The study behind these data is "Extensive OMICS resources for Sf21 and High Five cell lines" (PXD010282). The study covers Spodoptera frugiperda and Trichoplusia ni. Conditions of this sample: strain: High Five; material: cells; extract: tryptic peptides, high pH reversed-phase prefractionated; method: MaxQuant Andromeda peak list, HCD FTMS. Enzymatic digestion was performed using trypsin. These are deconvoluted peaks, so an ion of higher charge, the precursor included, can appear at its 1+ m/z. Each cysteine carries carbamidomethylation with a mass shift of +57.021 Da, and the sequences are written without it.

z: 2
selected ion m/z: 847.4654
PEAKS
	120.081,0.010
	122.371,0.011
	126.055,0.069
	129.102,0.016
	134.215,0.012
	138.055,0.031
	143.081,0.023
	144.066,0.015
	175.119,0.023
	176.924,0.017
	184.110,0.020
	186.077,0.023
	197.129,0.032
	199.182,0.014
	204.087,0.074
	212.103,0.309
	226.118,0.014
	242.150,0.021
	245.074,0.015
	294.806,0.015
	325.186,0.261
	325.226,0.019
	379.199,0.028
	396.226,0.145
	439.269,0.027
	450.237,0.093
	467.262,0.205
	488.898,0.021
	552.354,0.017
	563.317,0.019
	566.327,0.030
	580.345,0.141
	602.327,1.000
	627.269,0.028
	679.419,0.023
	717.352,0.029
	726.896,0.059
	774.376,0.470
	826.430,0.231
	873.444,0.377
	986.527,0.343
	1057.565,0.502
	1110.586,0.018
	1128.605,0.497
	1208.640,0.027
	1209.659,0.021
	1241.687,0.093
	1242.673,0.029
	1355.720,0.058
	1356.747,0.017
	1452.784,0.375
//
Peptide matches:
* AAVPNLAALVGDPSSGVR - 99%
Modifications: none; Formula: C73H124N22O24; Mass error: +0.2 ppm; Cleavages seen: 12 of 17; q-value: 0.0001; Protein's organism: Trichoplusia ni; Order not shown by the fragments: P13-V17
Annotated peaks:
143.081	b2
175.119	y1
184.110	int(PN-CO)
197.129	int(VP)
212.103	int(PN)
242.150	b3
325.186	int(PNL)
396.226	int(PNLA)
467.262	int(PNLAA)
566.327	b6
580.345	int(PNLAAL)
602.327	y6
717.352	y7
726.896	y15^2
774.376	y8
873.444	y9
986.527	y10
1057.565	y11
1110.586	y12-H2O
1128.605	y12
1241.687	y13
1355.720	y14
1452.784	y15